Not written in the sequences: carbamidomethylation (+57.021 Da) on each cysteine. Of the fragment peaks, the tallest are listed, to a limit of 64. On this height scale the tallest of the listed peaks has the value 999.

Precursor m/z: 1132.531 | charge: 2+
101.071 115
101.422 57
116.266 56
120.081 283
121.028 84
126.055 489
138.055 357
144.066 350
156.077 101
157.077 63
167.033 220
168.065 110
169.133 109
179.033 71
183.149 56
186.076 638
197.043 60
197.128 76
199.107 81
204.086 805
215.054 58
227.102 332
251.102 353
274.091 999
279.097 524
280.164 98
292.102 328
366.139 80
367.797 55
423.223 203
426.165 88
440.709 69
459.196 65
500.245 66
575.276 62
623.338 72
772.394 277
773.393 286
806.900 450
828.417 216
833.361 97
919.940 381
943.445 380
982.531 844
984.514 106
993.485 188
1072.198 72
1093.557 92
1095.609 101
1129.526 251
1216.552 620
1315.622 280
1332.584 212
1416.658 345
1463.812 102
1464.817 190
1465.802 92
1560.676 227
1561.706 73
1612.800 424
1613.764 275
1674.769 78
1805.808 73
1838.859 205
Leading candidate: DYFPEPVTVSWN[Deamidated]SGALTSGVH, 99%
Chemical formula: C103H146N24O34
Monoisotopic mass: 2263.0433 Da
Share of listed intensity explained: 36%
Bond coverage: 11 of 20
Observed mass: 2263.047 Da
Order not fixed by the main ion series: D1-Y2, P4-E5, P6-V7, S13-L16, T17-V20
Interpreted peaks: imm F (120.081) | y1 (156.077) | a2 (251.102) | b2 (279.097) | internal-PEPV (423.223) | b3 (426.165) | y5 (500.245) | internal-PEPVTV (623.338) | y16^2 (806.900) | y9 (828.417) | y18^2 (919.940) | y10 (943.445) | y19^2 (993.485) | y11 (1129.526) | y12 (1216.552) | y13 (1315.622) | y14 (1416.658) | y16 (1612.800)

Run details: Source organism: Homo sapiens. The spectra were recorded with HCD fragmentation.